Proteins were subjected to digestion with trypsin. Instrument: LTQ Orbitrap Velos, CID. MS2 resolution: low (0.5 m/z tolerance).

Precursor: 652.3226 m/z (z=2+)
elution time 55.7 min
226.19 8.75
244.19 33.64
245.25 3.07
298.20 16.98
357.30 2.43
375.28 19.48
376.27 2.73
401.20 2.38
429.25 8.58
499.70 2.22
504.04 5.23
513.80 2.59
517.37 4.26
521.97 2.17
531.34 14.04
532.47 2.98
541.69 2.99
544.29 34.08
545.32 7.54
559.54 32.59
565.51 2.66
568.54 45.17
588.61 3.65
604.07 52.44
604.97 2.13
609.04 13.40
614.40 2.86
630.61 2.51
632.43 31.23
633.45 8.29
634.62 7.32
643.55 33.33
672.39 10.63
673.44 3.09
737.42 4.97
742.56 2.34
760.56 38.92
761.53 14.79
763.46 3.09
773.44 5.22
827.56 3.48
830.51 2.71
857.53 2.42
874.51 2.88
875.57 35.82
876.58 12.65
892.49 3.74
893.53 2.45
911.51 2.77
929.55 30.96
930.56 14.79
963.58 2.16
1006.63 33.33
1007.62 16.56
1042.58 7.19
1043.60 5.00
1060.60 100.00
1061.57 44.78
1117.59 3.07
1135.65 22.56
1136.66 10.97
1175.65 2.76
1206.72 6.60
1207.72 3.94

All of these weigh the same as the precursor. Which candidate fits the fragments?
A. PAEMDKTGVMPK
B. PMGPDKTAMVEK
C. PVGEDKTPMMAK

PAEMDKTGVMPK, listed as A. Count of matched b and y ions: 20 for A, 4 for B and 2 for C.

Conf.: 0.99
Matched peaks: 1060.60 is b10, 604.07 is y11++, 568.54 is y10++, 1061.57 is b10 M+1, 760.56 is y7, 875.57 is y8, 544.29 is b5, 244.19 is y2, 643.55 is precursor-H2O++, 1006.63 is y9, 559.54 is y10-H2O++, 632.43 is y6, 929.55 is b9, 1135.65 is y10, 375.28 is y3, 298.20 is b3, 1007.62 is y9 M+1, 761.53 is y7 M+1, 930.56 is b9 M+1, 531.34 is y5, 876.58 is y8 M+1, 1136.66 is y10 M+1, 672.39 is b6, 226.19 is y2-H2O, 429.25 is b4, 633.45 is y6 M+1, 545.32 is b5 M+1, 1042.58 is b10-H2O, 1206.72 is y11, 504.04 is y9++, 773.44 is b7, 1207.72 is y11 M+1, 673.44 is b6 M+1, 1117.59 is y10-H2O, 532.47 is y5 M+1, 614.40 is y6-H2O, 911.51 is b9-H2O, 376.27 is y3 M+1, 830.51 is b8, 357.30 is y3-H2O, 857.53 is y8-H2O, 401.20 is a4, 742.56 is y7-H2O